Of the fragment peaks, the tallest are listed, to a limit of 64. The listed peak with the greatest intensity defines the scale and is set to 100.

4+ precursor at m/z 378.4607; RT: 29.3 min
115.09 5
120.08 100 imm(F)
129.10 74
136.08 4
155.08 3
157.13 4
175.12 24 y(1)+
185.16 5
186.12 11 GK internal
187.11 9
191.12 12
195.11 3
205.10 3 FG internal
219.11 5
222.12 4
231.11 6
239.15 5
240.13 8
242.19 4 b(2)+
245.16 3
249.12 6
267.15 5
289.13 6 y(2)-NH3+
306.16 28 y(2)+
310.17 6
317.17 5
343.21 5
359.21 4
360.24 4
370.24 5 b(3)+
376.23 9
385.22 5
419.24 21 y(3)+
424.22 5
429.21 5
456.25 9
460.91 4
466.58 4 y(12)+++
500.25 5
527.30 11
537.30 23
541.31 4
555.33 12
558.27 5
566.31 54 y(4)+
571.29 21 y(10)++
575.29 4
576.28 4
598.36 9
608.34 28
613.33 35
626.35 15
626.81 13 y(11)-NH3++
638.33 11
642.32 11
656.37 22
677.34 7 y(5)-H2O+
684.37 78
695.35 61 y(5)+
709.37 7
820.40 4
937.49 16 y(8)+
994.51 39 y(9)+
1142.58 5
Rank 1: IKQFGGGKEFLMR 99%
Molecular formula: C69H111N19O17S
Theoretical neutral mass: 1509.8126 Da
Precursor error: +0.7 ppm
Bond coverage: 10 of 12
Residues whose order the peaks leave open: G6-K8

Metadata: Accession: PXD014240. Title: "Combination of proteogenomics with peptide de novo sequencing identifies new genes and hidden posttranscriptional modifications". The biological material was derived from Sordaria macrospora. Experimental condition: strain: R19027 (wild type); genotype: wild type; genome: PRJNA391581; material: mycelium; time: 7 days; medium: BMM liquid medium; method: trypsin digestion, pH 8. The proteins had been digested by trypsin.